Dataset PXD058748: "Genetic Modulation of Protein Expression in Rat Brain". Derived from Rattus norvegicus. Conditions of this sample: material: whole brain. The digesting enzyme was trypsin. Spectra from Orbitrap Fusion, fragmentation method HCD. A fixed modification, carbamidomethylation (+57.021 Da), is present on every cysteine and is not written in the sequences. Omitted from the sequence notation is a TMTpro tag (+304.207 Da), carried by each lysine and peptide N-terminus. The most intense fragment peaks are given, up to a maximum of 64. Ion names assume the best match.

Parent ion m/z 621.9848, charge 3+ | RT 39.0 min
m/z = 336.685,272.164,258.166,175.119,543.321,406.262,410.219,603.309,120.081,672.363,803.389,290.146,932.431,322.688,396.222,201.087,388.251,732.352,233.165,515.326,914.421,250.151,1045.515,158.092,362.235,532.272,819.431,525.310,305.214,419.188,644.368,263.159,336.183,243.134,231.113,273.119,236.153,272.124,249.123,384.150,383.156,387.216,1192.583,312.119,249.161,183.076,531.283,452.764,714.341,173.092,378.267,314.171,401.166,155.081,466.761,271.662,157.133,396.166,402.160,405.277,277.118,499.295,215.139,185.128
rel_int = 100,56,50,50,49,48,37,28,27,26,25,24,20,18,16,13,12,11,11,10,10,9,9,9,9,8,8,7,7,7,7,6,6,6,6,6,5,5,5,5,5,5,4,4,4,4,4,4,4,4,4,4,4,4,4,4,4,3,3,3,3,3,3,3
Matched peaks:
y1 +R 175.119
y2 +D 290.146
y3 +E 419.188
y4 +I 532.272
y5 +A 603.309
y6 +E 732.352
y7 +A 803.389
y8 +E 932.431
y9 +I 1045.515
y10 +F 1192.583
b1 +T 406.262
b2 +H 543.321
b2++ 272.164
b3 +E 672.363
b3++ 336.685
b4 +F 819.431
b4++ 410.219
b5++ +I 466.761
b6++ +E 531.283
y1-NH3 158.092
y2-NH3 273.119
y3-NH3 402.160
y6-H2O 714.341
y8-H2O 914.421
b2-H2O 525.310
b2-H2O++ 263.159
a1 378.267
a2 515.326
a3 644.368
int. AI-CO 157.133
int. EA-CO 173.092
int. EA-H2O 183.076
int. AI 185.128
int. EA 201.087
int. IE-CO 215.139
int. IE 243.134
int. EF-CO 249.123
int. AEA 272.124
int. EF 277.118
int. IEA 314.171
int. EAEA 401.166
imm. F 120.081
intact tag 305.214
Suggested sequence: THEFIEAEAIEDR - very high, 99%
Error: -0.5 ppm; Intensity explained: 78%; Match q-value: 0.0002; Order taken from the database: none